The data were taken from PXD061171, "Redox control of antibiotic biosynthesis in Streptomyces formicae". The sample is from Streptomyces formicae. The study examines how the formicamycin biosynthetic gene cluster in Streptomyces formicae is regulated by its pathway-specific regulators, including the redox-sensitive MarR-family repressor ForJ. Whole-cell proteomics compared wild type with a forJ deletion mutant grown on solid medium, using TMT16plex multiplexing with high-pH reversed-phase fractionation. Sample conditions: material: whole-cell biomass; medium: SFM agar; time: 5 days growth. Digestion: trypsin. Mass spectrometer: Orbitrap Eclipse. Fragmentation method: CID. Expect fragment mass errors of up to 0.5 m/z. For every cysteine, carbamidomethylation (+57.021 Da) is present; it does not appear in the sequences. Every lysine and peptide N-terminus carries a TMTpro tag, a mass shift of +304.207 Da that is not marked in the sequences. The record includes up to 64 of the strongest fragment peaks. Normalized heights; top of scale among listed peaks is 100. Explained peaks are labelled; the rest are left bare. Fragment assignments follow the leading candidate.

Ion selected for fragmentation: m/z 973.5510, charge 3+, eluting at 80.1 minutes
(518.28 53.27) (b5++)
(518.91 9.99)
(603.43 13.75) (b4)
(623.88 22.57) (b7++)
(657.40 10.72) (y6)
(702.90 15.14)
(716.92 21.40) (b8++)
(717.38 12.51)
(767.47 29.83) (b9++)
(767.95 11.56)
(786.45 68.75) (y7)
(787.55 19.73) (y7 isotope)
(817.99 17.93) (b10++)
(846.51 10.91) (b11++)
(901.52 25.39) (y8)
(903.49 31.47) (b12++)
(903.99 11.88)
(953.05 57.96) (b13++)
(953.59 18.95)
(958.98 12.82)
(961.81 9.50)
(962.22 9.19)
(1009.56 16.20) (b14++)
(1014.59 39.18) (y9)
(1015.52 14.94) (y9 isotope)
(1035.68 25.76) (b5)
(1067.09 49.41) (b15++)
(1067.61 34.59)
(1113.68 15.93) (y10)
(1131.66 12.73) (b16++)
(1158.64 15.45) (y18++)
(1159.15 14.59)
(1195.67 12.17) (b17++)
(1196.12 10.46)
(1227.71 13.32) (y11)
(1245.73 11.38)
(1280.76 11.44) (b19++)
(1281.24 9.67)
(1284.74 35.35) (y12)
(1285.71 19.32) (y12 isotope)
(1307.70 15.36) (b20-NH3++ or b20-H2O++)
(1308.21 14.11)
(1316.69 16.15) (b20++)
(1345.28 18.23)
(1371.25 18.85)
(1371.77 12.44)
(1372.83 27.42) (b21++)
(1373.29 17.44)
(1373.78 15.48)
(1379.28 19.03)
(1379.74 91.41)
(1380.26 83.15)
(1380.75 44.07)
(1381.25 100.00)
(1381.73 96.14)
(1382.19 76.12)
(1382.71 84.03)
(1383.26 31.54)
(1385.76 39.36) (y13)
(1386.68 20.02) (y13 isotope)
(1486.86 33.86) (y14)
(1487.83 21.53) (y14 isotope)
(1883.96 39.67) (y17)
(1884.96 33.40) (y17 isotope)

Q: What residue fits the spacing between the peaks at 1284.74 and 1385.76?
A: The spacing comes out at 101.02. That corresponds to threonine (T), residue mass 101.05.

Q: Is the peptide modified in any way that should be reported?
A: No reportable modification.

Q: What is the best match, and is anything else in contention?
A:
1. GAGIKPNWTTGNVIDEQVAAIR (prob. 99%)

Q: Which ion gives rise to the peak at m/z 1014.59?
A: m/z 1014.59 is identified as y9, representing the last 9 residues (IDEQVAAIR), charge 1+.

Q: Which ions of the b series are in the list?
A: b4, b5, b7, b8, b9, b10, b11, b12, b13, b14, b15, b16, b17, b19, b20 and b21.

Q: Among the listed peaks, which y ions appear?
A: y6, y7, y8, y9, y10, y11, y12, y13, y14, y17 and y18.

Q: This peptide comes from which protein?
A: GMP synthase [glutamine-hydrolyzing] (guaA, A0A291QE45), residues 198 to 219.